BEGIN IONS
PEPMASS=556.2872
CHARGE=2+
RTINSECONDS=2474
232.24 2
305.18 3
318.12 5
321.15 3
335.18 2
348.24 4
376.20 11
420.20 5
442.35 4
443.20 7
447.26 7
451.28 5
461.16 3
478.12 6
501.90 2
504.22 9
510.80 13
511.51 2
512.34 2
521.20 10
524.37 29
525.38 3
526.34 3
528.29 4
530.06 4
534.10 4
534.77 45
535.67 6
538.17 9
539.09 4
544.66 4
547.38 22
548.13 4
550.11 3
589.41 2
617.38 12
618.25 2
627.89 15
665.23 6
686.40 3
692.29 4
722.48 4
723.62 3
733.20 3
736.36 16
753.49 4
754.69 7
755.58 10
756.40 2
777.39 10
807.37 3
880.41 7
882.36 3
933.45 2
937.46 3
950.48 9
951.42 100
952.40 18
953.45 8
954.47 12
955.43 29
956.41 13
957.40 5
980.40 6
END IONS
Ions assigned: y2 (335.18); y5 (665.23); y6 (736.36); b1 (376.20); b2 (447.26); b3 (504.22); b4 (617.38); b5 (777.39); b6 (937.46); y2-17 (318.12); y3-17 (478.12); a1 (348.24); a4 (589.41); precursor-18^2 (547.38); b4 M+1 (618.25)
Assignment: [TMTpro]-AAGLC[Carbamidomethyl]C[Carbamidomethyl]R
Match probability: 99%
Other contenders: none
Modified residues: a TMTpro tag on the N-terminus, carbamidomethylation on C5 and carbamidomethylation on C6
Formula: C38[13C]7H79N13[15N]2O13S2
Mass error: -0.0 ppm
Explained intensity: 21%
Bond coverage: 6 of 6
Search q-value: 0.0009
Protein's organism: Homo sapiens
Order not fixed by the main ion series: none

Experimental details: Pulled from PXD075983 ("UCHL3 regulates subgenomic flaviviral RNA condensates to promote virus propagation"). The sample under study is from Homo sapiens. The sample: strain: HEK293; material: streptavidin pulldown of cell lysate; extract: biotinylated proteins (BASU proximity labelling, streptavidin enrichment); mixed conditions: ZIKV sfRNA-BoxB or control RNA motif, Zika virus or mock infection. The protease used was trypsin. Fragment spectra were generated by CID and measured on Q Exactive HF. The fragment scans are low resolution (about ±0.5 m/z).